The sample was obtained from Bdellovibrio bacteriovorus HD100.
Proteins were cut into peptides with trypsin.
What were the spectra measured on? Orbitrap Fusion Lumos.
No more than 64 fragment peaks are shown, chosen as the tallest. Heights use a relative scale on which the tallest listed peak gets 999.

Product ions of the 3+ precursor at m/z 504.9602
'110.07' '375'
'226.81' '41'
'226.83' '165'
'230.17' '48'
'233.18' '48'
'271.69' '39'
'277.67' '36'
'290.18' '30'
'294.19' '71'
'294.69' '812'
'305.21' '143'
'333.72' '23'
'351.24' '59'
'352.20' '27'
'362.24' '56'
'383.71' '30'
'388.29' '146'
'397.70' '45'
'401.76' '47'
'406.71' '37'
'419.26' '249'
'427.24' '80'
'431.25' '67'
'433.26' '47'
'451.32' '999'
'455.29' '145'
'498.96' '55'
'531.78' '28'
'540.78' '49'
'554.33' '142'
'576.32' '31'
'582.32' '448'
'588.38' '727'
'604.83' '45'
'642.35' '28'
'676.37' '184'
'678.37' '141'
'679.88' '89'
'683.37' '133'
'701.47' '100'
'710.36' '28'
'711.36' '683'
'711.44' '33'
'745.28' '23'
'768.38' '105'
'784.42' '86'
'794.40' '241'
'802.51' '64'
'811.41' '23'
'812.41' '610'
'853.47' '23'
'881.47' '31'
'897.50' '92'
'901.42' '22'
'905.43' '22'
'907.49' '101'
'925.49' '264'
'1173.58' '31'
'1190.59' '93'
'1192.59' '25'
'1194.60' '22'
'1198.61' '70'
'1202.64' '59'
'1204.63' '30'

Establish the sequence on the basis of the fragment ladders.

A neutral mass of 1511.859 Da follows from the precursor at m/z 504.9602 with charge 3+.

From the C-terminus, the y series, with water plus one proton (19.018) as its origin:
y1 451.32: +432.30 = K(+304.21)
y2 588.38: +137.06 = H
y3 701.47: +113.09 = L/I
y4 802.51: +101.04 = T
Beyond the last y ion, up to the whole peptide (MH+): 710.36 = a gap that this step does not resolve

b ladder (N-terminus first), start = proton (1.007):
b1 362.24: +361.23 = G with the terminal +304.21
b2 419.26: +57.02 = G
b3 582.32: +163.06 = Y
b4 711.36: +129.04 = E
b5 812.41: +101.05 = T
b6 925.49: +113.08 = L/I
What remains between the final b ion and the whole peptide (MH+, less water)? 569.37 = a gap that fits H + K(+304.21) (order open)

The assignment is [TMTpro]-GGYETLHK[TMTpro], and calculation gives its mass as 1511.859 Da. The steps do not tell L from I, so the letters chosen there are not shown by the ladders.

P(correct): 0.99
Marked peaks: immonium H at 110.07, y2++ at 294.69, cleaved tag at 305.21, y3++ at 351.24, internal TLH at 352.20, b1 at 362.24, y4++ at 401.76, b2 at 419.26, y1 at 451.32, precursor-H2O+++ at 498.96, b7++ at 531.78, a3 at 554.33, y7++ at 576.32, b3 at 582.32, y2 at 588.38, a4 at 683.37, y3 at 701.47, b4 at 711.36, a5 at 784.42, b5-H2O at 794.40, y4 at 802.51, b5 at 812.41, a6 at 897.50, b6-H2O at 907.49, b6 at 925.49